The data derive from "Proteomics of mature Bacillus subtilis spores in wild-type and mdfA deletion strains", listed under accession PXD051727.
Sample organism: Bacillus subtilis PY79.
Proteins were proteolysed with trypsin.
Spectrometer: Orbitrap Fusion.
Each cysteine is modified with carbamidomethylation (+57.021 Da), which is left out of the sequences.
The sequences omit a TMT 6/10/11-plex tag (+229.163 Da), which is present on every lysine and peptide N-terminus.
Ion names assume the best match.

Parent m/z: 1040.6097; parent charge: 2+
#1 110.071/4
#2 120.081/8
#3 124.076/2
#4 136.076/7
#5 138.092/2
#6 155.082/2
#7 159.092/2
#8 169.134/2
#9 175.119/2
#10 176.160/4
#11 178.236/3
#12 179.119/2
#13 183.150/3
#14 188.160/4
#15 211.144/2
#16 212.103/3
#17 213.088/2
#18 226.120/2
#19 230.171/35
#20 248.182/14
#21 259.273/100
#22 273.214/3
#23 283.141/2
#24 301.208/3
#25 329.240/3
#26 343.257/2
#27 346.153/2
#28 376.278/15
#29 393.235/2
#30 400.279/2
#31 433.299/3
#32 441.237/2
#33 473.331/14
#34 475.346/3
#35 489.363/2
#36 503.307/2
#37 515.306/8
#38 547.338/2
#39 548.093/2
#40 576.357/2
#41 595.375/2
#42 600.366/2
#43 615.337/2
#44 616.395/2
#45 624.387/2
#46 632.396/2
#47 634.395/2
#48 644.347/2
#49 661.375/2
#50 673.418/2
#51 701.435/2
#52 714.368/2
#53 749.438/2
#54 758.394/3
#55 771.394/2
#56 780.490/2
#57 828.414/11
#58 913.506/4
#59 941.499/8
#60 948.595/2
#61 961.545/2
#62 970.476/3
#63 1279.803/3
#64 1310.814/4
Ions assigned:
ion	m/z
y1 +K	376.278
y2 +P	473.331
b1 +Y	393.235
b4 +SYA	714.368
b5 +G	771.394
b6 +G	828.414
b7 +I	941.499
a3	615.337
a7	913.506
imm. Y	136.076
whole tag	230.171
Putative peptide: YSYAGGIPLETLIPK
How sure: 0.99
Other candidates: -
PTMs: only the fixed ones; Formula: C93[13C]8H160N18[15N]2O26; Monoisotopic mass: 2079.2022 Da; Backbone bonds with an ion: 7 of 14; Protein match: Malate dehydrogenase (mdh, P49814); Position in protein: 190-204; Measured neutral mass: 2079.205 Da; Order taken from the database: S2-A4, P8-I13